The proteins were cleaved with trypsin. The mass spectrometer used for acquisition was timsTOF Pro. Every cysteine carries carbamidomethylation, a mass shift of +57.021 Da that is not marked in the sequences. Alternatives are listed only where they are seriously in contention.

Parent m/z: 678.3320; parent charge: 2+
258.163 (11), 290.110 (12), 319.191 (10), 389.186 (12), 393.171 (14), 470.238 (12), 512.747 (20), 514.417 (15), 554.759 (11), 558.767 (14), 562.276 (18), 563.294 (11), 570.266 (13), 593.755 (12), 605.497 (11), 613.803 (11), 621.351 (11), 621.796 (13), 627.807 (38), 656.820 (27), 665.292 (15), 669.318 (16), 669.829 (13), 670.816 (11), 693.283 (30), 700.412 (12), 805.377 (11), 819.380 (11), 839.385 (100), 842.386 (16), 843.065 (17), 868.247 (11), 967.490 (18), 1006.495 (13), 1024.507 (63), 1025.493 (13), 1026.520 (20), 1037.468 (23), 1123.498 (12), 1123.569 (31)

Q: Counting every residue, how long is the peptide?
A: Its length is 12 residues.

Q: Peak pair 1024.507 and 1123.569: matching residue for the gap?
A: The match is valine (V): gap 99.062, residue mass 99.068.

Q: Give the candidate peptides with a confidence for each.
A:
- TMVGKPYMETAK (confidence 99%)

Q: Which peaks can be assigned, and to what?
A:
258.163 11 ?
290.110 12 ?
319.191 10 y3
389.186 12 b4
393.171 14 ?
470.238 12 ?
512.747 20 y9^2
514.417 15 ?
554.759 11 ?
558.767 14 ?
562.276 18 ?
563.294 11 ?
570.266 13 ?
593.755 12 ?
605.497 11 ?
613.803 11 ?
621.351 11 ?
621.796 13 ?
627.807 38 y11^2
656.820 27 ?
665.292 15 ?
669.318 16 prec-H2O^2
669.829 13 prec-NH3^2
670.816 11 ?
693.283 30 PYMETA internal
700.412 12 ?
805.377 11 ?
819.380 11 ?
839.385 100 y7
842.386 16 ?
843.065 17 ?
868.247 11 ?
967.490 18 y8
1006.495 13 y9-H2O
1024.507 63 y9
1025.493 13 ?
1026.520 20 ?
1037.468 23 b9
1123.498 12 ?
1123.569 31 y10

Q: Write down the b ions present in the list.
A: b4 and b9.